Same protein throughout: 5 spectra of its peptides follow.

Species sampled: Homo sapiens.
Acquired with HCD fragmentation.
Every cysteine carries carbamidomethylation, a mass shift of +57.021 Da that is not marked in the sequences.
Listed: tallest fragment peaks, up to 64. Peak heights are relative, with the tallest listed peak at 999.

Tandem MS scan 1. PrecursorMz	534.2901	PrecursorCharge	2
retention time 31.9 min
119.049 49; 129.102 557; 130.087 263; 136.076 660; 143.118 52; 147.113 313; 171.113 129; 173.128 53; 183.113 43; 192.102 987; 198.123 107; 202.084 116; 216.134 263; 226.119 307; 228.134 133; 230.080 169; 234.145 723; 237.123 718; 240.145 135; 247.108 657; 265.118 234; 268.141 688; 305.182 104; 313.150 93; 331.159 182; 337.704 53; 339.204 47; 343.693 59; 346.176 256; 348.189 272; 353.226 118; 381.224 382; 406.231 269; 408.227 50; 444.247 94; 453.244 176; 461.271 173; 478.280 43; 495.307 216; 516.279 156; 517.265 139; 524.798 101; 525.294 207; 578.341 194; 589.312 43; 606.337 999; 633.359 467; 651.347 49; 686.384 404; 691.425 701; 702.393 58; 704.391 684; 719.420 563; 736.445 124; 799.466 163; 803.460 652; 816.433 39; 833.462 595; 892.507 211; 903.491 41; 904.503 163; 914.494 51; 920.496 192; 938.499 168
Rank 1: YTVAVQTASK
Reliability: firm, 99%
Fragment ions:
119.049 49 <?>; 129.102 557 <y1-H2O>; 130.087 263 <y1-NH3>; 136.076 660 <Imm-Y>; 143.118 52 <internal VA-CO>; 147.113 313 <y1>; 171.113 129 <internal VA>; 173.128 53 <?>; 183.113 43 <?>; 192.102 987 <?>; 198.123 107 <?>; 202.084 116 <?>; 216.134 263 <y2-H2O>; 226.119 307 <?>; 228.134 133 <internal VQ>; 230.080 169 <?>; 234.145 723 <y2>; 237.123 718 <a2>; 240.145 135 <?>; 247.108 657 <b2-H2O>; 265.118 234 <b2>; 268.141 688 <?>; 305.182 104 <y3>; 313.150 93 <?>; 331.159 182 <?>; 337.704 53 <?>; 339.204 47 <?>; 343.693 59 <y7-H2O++>; 346.176 256 <b3-H2O>; 348.189 272 <?>; 353.226 118 <?>; 381.224 382 <?>; 406.231 269 <y4>; 408.227 50 <?>; 444.247 94 <y9-NH3++>; 453.244 176 <?>; 461.271 173 <?>; 478.280 43 <?>; 495.307 216 <?>; 516.279 156 <b5-H2O>; 517.265 139 <y5-NH3>; 524.798 101 <?>; 525.294 207 <p-H2O++>; 578.341 194 <?>; 589.312 43 <?>; 606.337 999 <?>; 633.359 467 <y6>; 651.347 49 <?>; 686.384 404 <y7-H2O>; 691.425 701 <?>; 702.393 58 <?>; 704.391 684 <y7>; 719.420 563 <?>; 736.445 124 <?>; 799.466 163 <?>; 803.460 652 <y8>; 816.433 39 <b8-H2O>; 833.462 595 <?>; 892.507 211 <?>; 903.491 41 <?>; 904.503 163 <y9>; 914.494 51 <?>; 920.496 192 <?>; 938.499 168 <?>

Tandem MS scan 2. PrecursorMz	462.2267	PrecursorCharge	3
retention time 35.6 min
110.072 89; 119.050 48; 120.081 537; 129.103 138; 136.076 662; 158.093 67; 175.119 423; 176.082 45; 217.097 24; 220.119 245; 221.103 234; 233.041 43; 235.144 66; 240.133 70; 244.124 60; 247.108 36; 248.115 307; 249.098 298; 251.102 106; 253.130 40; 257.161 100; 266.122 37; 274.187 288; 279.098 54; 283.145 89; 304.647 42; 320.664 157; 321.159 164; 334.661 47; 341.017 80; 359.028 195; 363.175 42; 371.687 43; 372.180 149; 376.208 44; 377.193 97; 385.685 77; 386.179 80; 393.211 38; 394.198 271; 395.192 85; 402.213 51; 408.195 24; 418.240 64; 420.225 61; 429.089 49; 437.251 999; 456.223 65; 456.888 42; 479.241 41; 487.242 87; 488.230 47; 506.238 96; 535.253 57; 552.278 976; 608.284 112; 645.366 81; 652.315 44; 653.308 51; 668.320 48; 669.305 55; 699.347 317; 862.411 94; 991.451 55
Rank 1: QHKEYFDYVR
Reliability: firm, 99%
Fragment ions:
110.072 89 <Imm-H>; 119.050 48 <?>; 120.081 537 <Imm-F>; 129.103 138 <?>; 136.076 662 <Imm-Y>; 158.093 67 <y1-NH3>; 175.119 423 <y1>; 176.082 45 <?>; 217.097 24 <?>; 220.119 245 <?>; 221.103 234 <?>; 233.041 43 <?>; 235.144 66 <?>; 240.133 70 <?>; 244.124 60 <?>; 247.108 36 <?>; 248.115 307 <b2-H2O>; 249.098 298 <b2-NH3>; 251.102 106 <internal DY-CO>; 253.130 40 <b4-H2O++>; 257.161 100 <y2-NH3>; 266.122 37 <b2>; 274.187 288 <y2>; 279.098 54 <internal DY>; 283.145 89 <?>; 304.647 42 <?>; 320.664 157 <?>; 321.159 164 <?>; 334.661 47 <b5-H2O++>; 341.017 80 <?>; 359.028 195 <?>; 363.175 42 <?>; 371.687 43 <?>; 372.180 149 <?>; 376.208 44 <b3-H2O>; 377.193 97 <b3-NH3>; 385.685 77 <?>; 386.179 80 <?>; 393.211 38 <?>; 394.198 271 <?>; 395.192 85 <?>; 402.213 51 <?>; 408.195 24 <b6-H2O++>; 418.240 64 <?>; 420.225 61 <y3-NH3>; 429.089 49 <?>; 437.251 999 <y3>; 456.223 65 <p-H2O+++>; 456.888 42 <?>; 479.241 41 <?>; 487.242 87 <?>; 488.230 47 <?>; 506.238 96 <b4-NH3>; 535.253 57 <y4-NH3>; 552.278 976 <y4>; 608.284 112 <?>; 645.366 81 <?>; 652.315 44 <?>; 653.308 51 <?>; 668.320 48 <b5-H2O>; 669.305 55 <b5-NH3>; 699.347 317 <y5>; 862.411 94 <y6>; 991.451 55 <y7>

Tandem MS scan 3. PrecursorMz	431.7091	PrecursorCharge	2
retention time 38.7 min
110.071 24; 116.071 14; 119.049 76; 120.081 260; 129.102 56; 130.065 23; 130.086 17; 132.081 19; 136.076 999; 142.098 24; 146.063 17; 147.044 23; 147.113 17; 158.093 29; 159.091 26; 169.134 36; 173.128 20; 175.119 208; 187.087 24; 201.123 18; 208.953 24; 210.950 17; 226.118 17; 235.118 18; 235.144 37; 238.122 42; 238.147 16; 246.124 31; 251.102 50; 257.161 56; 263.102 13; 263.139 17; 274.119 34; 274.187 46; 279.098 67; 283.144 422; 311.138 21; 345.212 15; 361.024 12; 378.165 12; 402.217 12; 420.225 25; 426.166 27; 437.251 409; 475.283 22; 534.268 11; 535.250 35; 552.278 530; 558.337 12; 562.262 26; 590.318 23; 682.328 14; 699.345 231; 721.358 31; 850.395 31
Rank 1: YFDYVR
Reliability: firm, 99%
Fragment ions:
110.071 24 <?>; 116.071 14 <?>; 119.049 76 <?>; 120.081 260 <Imm-F>; 129.102 56 <?>; 130.065 23 <?>; 130.086 17 <?>; 132.081 19 <?>; 136.076 999 <Imm-Y>; 142.098 24 <?>; 146.063 17 <?>; 147.044 23 <?>; 147.113 17 <?>; 158.093 29 <y1-NH3>; 159.091 26 <?>; 169.134 36 <?>; 173.128 20 <?>; 175.119 208 <y1>; 187.087 24 <?>; 201.123 18 <?>; 208.953 24 <?>; 210.950 17 <?>; 226.118 17 <?>; 235.118 18 <?>; 235.144 37 <internal YV-CO>; 238.122 42 <?>; 238.147 16 <?>; 246.124 31 <?>; 251.102 50 <internal DY-CO>; 257.161 56 <y2-NH3>; 263.102 13 <internal FD>; 263.139 17 <internal YV>; 274.119 34 <?>; 274.187 46 <y2>; 279.098 67 <internal DY>; 283.144 422 <a2>; 311.138 21 <b2>; 345.212 15 <?>; 361.024 12 <?>; 378.165 12 <internal DYV>; 402.217 12 <?>; 420.225 25 <y3-NH3>; 426.166 27 <b3>; 437.251 409 <y3>; 475.283 22 <?>; 534.268 11 <y4-H2O>; 535.250 35 <y4-NH3>; 552.278 530 <y4>; 558.337 12 <?>; 562.262 26 <?>; 590.318 23 <?>; 682.328 14 <?>; 699.345 231 <y5>; 721.358 31 <?>; 850.395 31 <?>

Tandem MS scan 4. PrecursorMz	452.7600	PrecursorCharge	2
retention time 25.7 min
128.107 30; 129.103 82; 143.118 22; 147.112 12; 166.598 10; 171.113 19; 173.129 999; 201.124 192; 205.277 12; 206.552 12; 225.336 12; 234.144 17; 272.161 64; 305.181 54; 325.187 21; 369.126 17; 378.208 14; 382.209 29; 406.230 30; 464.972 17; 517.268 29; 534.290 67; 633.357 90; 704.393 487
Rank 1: TVAVQTASK
Reliability: firm, 99%
Fragment ions:
128.107 30 <?>; 129.103 82 <y1-H2O>; 143.118 22 <internal VA-CO>; 147.112 12 <y1>; 166.598 10 <?>; 171.113 19 <internal VA>; 173.129 999 <a2>; 201.124 192 <b2>; 205.277 12 <?>; 206.552 12 <?>; 225.336 12 <?>; 234.144 17 <y2>; 272.161 64 <b3>; 305.181 54 <y3>; 325.187 21 <?>; 369.126 17 <?>; 378.208 14 <?>; 382.209 29 <?>; 406.230 30 <y4>; 464.972 17 <?>; 517.268 29 <?>; 534.290 67 <y5>; 633.357 90 <y6>; 704.393 487 <y7>

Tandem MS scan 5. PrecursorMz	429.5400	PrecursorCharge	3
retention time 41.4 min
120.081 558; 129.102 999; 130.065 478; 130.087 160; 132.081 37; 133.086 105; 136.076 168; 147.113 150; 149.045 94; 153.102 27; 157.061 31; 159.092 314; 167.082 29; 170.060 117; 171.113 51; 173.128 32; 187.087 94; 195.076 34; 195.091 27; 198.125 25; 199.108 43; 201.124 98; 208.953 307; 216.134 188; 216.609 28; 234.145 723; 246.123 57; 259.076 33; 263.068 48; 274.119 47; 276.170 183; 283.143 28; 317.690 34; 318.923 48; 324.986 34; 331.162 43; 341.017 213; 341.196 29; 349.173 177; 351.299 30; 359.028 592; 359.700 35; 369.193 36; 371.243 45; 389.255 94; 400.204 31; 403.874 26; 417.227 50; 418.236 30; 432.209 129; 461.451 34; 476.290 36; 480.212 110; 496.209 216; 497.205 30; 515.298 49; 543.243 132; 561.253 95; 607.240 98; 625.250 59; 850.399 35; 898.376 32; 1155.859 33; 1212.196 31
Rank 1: FKISWEM[Oxidation]DSK
Reliability: firm, 99%
Fragment ions:
120.081 558 <Imm-F>; 129.102 999 <y1-H2O>; 130.065 478 <?>; 130.087 160 <y1-NH3>; 132.081 37 <?>; 133.086 105 <?>; 136.076 168 <?>; 147.113 150 <y1>; 149.045 94 <?>; 153.102 27 <?>; 157.061 31 <?>; 159.092 314 <Imm-W>; 167.082 29 <?>; 170.060 117 <?>; 171.113 51 <?>; 173.128 32 <?>; 187.087 94 <?>; 195.076 34 <?>; 195.091 27 <?>; 198.125 25 <?>; 199.108 43 <?>; 201.124 98 <?>; 208.953 307 <?>; 216.134 188 <y2-H2O>; 216.609 28 <?>; 234.145 723 <y2>; 246.123 57 <?>; 259.076 33 <?>; 263.068 48 <?>; 274.119 47 <?>; 276.170 183 <b2>; 283.143 28 <?>; 317.690 34 <?>; 318.923 48 <?>; 324.986 34 <?>; 331.162 43 <y3-H2O>; 341.017 213 <?>; 341.196 29 <?>; 349.173 177 <y3>; 351.299 30 <?>; 359.028 592 <?>; 359.700 35 <?>; 369.193 36 <?>; 371.243 45 <b3-H2O>; 389.255 94 <b3>; 400.204 31 <?>; 403.874 26 <?>; 417.227 50 <?>; 418.236 30 <?>; 432.209 129 <y4-CH4SO>; 461.451 34 <?>; 476.290 36 <b4>; 480.212 110 <?>; 496.209 216 <y4>; 497.205 30 <?>; 515.298 49 <internal KISW>; 543.243 132 <?>; 561.253 95 <y5-CH4SO>; 607.240 98 <y5-H2O>; 625.250 59 <y5>; 850.399 35 <?>; 898.376 32 <?>; 1155.859 33 <?>; 1212.196 31 <?>

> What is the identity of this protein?
Phytanoyl-CoA hydroxylase-interacting protein-like (PHYHIPL, Q96FC7).

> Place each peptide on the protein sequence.
FKISWEMDSK (66-75), YTVAVQTASK (130-139), TVAVQTASK (131-139), QHKEYFDYVR (190-199), YFDYVR (194-199).

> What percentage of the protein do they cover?
The sequence coverage is 30 of 376 residues, equal to 8%.